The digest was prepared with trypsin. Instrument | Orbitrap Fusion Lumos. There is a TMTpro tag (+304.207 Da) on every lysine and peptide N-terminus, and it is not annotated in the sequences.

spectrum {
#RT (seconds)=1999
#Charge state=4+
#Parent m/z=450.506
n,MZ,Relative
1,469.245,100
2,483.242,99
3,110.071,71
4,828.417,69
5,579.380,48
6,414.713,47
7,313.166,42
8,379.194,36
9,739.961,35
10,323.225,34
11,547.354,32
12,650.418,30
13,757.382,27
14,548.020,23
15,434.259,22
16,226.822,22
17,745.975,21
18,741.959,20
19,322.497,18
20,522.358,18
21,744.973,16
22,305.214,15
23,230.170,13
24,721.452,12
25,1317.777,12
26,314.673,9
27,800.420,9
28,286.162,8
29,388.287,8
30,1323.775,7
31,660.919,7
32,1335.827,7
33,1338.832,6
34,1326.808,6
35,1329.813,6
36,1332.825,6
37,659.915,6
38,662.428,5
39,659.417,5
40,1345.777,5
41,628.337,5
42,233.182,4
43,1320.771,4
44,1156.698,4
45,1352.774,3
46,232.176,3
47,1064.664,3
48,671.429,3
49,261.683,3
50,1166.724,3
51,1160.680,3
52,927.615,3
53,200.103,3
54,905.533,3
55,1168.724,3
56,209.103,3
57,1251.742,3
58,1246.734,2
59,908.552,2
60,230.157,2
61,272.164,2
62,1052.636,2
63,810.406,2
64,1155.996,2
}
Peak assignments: 110.071 (Imm-H); 200.103 (int(AAG)); 209.103 (int(AH)); 261.683 (y(2)(2+)); 286.162 (b(2)(2+)); 305.214 (cleaved tag); 314.673 (b(3)(2+)); 322.497 (b(6)(3+)); 379.194 (b(4)(2+)); 414.713 (b(5)(2+)); 434.259 (b(1)); 483.242 (b(6)(2+)); 522.358 (y(2)); 579.380 (y(3)); 628.337 (b(3)); 650.418 (y(4)); 721.452 (y(5)); 757.382 (b(4)); 800.420 (a(5)); 810.406 (b(5)-18); 828.417 (b(5))
Putative IDs:
- EHGEAHIAAGAK | moderate
- EHGEAHLAAGAK | very low